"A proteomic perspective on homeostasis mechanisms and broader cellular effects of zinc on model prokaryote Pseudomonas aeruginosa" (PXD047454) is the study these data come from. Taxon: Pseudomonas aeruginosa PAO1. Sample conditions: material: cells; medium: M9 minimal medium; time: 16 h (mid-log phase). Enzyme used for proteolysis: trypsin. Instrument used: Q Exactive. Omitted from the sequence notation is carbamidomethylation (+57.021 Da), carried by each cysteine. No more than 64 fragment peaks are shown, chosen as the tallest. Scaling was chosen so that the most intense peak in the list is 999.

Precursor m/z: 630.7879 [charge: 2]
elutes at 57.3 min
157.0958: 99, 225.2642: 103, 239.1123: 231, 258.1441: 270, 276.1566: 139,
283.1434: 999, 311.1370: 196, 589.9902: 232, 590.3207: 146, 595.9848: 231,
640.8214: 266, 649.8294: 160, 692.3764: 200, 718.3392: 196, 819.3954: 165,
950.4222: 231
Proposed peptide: YFMTAANNSNK
Match confidence: 90%
Share of listed intensity explained: 46%
Fragment matches: 283.14 -> a2, 950.42 -> y9, 311.14 -> b2, 718.34 -> y7, 819.40 -> y8